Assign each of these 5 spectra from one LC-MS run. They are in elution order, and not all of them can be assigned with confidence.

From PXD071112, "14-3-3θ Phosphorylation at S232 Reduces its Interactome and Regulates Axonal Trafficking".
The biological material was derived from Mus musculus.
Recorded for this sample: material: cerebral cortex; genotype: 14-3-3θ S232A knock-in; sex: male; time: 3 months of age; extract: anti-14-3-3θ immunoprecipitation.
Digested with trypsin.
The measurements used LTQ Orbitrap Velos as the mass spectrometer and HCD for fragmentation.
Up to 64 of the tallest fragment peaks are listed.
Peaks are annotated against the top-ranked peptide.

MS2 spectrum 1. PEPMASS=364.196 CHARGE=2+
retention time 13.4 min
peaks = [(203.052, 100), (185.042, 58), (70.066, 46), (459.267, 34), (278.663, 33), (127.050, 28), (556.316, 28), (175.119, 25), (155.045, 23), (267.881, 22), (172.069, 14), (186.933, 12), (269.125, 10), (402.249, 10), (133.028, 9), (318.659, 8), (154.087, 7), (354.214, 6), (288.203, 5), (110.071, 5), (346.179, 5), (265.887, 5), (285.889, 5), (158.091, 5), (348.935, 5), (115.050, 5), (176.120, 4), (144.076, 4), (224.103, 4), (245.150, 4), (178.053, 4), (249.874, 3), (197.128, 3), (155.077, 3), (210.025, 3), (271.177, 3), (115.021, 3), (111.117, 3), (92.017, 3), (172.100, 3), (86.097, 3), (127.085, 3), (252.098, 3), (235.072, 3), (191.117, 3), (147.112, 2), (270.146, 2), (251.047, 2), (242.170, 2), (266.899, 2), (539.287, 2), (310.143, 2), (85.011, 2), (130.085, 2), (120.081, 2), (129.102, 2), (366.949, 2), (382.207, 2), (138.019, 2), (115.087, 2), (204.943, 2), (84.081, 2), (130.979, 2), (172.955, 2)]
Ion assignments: 175.119 is y1 | 288.203 is y2 | 402.249 is y3 | 459.267 is y4 | 556.316 is y5 | 278.663 is y5(2+) | 172.069 is b2 | 269.125 is b3 | 158.091 is y1-17 | 271.177 is y2-17 | 539.287 is y5-17 | 270.146 is y5-17(2+) | 155.045 is b2-17 | 252.098 is b3-17 | 144.076 is a2 | 382.207 is int(PGNI) | 70.066 is immonium P | 86.097 is immonium L/I
Peptide matches:
1. GNPGNIR - high, 95%
PTMs: none; Monoisotopic mass: 726.3773 Da; Explained intensity: 41%; Bonds covered: 5 of 6; Organism: Mus musculus

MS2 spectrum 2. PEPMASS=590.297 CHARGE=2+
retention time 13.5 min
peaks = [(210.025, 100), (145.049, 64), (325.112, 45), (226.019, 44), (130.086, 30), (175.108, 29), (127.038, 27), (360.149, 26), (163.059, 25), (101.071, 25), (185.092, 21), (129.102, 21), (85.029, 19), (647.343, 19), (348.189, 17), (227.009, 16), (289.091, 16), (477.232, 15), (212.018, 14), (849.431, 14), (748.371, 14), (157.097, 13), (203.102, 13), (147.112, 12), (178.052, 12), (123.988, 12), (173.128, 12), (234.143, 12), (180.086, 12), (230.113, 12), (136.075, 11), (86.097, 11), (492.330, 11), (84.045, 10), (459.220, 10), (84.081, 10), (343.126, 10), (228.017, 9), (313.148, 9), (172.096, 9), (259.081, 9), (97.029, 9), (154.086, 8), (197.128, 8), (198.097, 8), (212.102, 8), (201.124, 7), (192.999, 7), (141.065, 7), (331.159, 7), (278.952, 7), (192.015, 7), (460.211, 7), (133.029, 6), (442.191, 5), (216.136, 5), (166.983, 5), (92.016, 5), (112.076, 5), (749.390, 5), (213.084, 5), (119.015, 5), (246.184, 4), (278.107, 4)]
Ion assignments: 147.112 is y1 | 234.143 is y2 | 348.189 is y3 | 477.232 is y4 | 647.343 is y6 | 748.371 is y7 | 849.431 is y8 | 203.102 is b2 | 331.159 is b3 | 129.102 is y1-18 | 130.086 is y1-17 | 216.136 is y2-18 | 459.220 is y4-18 | 460.211 is y4-17 | 185.092 is b2-18 | 313.148 is b3-18 | 175.108 is a2 | 84.045 is immonium E-18 | 84.081 is immonium K-17 | 86.097 is immonium L/I | 101.071 is immonium Q
Peptide matches:
1. TTQTTGIENSK - very high, 99%
PTMs: none; Monoisotopic mass: 1178.5779 Da; Explained intensity: 32%; Bonds covered: 8 of 10; Cleavage: one end was not made by the enzyme

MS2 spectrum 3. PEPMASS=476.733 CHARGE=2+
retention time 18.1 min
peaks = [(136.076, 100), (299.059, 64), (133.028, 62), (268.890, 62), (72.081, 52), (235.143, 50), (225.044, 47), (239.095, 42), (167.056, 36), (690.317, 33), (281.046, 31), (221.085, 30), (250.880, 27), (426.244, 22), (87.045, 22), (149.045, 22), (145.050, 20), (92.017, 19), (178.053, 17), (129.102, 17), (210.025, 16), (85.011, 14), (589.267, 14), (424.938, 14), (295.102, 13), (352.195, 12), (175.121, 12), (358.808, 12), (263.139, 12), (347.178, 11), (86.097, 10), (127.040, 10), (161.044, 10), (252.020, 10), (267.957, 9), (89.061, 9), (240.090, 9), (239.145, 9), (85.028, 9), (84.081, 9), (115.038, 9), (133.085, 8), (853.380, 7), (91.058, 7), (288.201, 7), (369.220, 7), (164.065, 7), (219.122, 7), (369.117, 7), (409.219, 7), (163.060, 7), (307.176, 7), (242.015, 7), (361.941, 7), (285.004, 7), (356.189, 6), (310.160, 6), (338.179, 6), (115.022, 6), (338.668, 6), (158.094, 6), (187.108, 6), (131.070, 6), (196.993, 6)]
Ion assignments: 175.121 is y1 | 369.220 is y3 | 426.244 is y4 | 589.267 is y5 | 690.317 is y6 | 853.380 is y7 | 263.139 is b2 | 158.094 is y1-17 | 352.195 is y3-17 | 409.219 is y4-17 | 235.143 is a2 | 72.081 is immonium V | 136.076 is immonium Y
Peptide matches:
1. VYTM(+31.99)GPPR - moderate, 75%

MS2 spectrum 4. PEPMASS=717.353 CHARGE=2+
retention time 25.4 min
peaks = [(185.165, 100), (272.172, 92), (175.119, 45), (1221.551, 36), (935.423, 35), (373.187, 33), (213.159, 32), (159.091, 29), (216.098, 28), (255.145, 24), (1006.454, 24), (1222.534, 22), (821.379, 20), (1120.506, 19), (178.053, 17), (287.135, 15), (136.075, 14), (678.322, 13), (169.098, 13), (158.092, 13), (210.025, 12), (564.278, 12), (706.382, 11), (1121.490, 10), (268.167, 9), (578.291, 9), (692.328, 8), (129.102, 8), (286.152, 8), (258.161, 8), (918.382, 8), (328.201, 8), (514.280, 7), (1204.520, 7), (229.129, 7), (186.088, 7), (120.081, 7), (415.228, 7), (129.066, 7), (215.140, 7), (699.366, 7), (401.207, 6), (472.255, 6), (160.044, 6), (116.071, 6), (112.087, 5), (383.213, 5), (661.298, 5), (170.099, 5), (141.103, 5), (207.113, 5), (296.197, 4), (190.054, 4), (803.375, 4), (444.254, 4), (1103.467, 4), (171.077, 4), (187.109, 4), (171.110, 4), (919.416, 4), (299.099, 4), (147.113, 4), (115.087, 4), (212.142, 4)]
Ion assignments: 175.119 is y1 | 272.172 is y2 | 564.278 is y4 | 678.322 is y5 | 821.379 is y6 | 935.423 is y7 | 1006.454 is y8 | 1120.506 is y9 | 1221.551 is y10 | 213.159 is b2 | 158.092 is y1-17 | 255.145 is y2-17 | 661.298 is y5-17 | 803.375 is y6-18 | 1103.467 is y9-17 | 1204.520 is y10-17 | 296.197 is b3-18 | 185.165 is a2 | 186.088 is int(NA) | 215.140 is int(IT) | 216.098 is int(TN) | 287.135 is int(TNA) | 112.087 is immonium R-17 | 136.075 is immonium Y
Peptide matches:
1. VITNANE(+14.02)NYEPR - moderate, 80%
2. VITNANENYE(+14.02)PR - very low, 5%
Positional isomers that this scan does not fully resolve.

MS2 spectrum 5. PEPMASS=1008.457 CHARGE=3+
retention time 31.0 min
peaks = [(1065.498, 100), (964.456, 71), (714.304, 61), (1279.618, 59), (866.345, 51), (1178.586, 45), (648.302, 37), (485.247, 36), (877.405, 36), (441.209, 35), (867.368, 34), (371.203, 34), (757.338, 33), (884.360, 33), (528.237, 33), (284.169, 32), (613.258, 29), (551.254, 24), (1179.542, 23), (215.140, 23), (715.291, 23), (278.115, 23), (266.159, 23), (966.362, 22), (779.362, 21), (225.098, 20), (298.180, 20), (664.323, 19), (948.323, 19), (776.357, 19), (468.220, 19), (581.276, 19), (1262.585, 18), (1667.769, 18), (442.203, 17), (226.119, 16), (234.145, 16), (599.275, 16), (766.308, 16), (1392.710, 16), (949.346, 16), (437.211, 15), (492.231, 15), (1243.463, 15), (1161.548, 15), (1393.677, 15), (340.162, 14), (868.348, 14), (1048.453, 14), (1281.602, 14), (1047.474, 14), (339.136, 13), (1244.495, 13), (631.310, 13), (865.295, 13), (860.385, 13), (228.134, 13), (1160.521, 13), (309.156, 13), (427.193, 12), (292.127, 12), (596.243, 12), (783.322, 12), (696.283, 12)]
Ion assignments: 284.169 is y2 | 371.203 is y3 | 485.247 is y4 | 648.302 is y5 | 776.357 is y6 | 877.405 is y7 | 964.456 is y8 | 1065.498 is y9 | 1178.586 is y10 | 1279.618 is y11 | 1392.710 is y12 | 441.209 is b4 | 528.237 is b5 | 599.275 is b6 | 714.304 is b7 | 865.295 is b8 | 966.362 is b9 | 1243.463 is b11 | 266.159 is y2-18 | 468.220 is y4-17 | 860.385 is y7-17 | 1047.474 is y9-18 | 1048.453 is y9-17 | 1161.548 is y10-17 | 1262.585 is y11-17 | 631.310 is y11-18(2+) | 309.156 is b3-18 | 581.276 is b6-18 | 696.283 is b7-18 | 948.323 is b9-18 | 215.140 is int(TL) | 225.098 is int(SH) | 226.119 is int(PQ) | 228.134 is int(NL) | 278.115 is int(YN) | 292.127 is int(QY) | 340.162 is int(PQN) | 427.193 is int(PQNS) | 613.258 is int(PQNSAD)
Peptide matches:
1. TPQNSADC(+47.98)TYNLSSTLTLTSTQYNSHK - high, 85%
PTMs: trioxidation on C8; Monoisotopic mass: 3022.3462 Da; Explained intensity: 67%; Bonds covered: 18 of 26